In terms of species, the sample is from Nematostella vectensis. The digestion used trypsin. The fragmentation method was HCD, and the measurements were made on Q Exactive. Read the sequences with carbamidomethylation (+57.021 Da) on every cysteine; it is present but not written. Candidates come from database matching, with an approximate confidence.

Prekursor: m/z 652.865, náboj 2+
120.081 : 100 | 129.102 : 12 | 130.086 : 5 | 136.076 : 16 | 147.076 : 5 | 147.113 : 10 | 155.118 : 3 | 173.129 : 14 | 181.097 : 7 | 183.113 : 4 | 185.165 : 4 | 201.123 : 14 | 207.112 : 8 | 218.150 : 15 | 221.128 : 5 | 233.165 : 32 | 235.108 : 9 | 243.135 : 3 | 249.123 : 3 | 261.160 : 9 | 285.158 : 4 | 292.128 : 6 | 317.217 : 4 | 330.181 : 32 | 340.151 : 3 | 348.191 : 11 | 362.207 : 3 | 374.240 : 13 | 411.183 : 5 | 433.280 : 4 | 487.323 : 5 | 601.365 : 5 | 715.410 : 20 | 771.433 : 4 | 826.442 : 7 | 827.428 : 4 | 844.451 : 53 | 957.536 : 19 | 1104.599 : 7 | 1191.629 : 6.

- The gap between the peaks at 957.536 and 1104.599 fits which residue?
  Measured gap 147.063 versus residue mass 147.068: a match to phenylalanine (F).

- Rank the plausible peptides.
  LSFIENNLGVAK [0.99]

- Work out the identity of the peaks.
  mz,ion
120.081,F immonium
129.102,y1-18
130.086,y1-17
147.113,y1
173.129,a2
183.113,b2-18
201.123,b2
207.112,internal-SF-28
218.150,y2
233.165,internal-FI-28
235.108,internal-SF
243.135,internal-IE
261.160,internal-FI
285.158,internal-NLG
317.217,y3
330.181,b3-18
348.191,b3
374.240,y4
487.323,y5
601.365,y6
715.410,y7
826.442,y8-18
827.428,y8-17
844.451,y8
957.536,y9
1104.599,y10
1191.629,y11